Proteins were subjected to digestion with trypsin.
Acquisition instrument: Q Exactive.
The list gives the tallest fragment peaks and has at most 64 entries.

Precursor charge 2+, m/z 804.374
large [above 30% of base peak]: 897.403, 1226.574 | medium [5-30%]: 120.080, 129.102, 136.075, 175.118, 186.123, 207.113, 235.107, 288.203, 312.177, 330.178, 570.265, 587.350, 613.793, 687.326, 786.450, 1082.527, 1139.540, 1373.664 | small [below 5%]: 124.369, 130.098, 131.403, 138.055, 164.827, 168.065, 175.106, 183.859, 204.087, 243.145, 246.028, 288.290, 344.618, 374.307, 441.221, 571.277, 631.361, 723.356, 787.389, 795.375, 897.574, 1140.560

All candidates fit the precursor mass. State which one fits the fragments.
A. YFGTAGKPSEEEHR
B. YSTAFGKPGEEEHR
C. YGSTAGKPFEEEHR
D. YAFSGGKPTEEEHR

Option D, YAFSGGKPTEEEHR. The b and y ions that match come to 5 for A, 4 for B, 4 for C and 12 for D.

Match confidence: 99%
What each peak is: [(120.080, "immonium F"), (136.075, "immonium Y"), (175.118, "y1"), (186.123, "internal GK"), (207.113, "a2"), (235.107, "b2"), (243.145, "internal GGK"), (312.177, "y2"), (330.178, "internal SGGK"), (441.221, "y3"), (570.265, "y4"), (613.793, "y11++"), (687.326, "y12++"), (795.375, "precursor-H2O++"), (897.403, "y7"), (1082.527, "y9"), (1139.540, "y10"), (1226.574, "y11"), (1373.664, "y12")]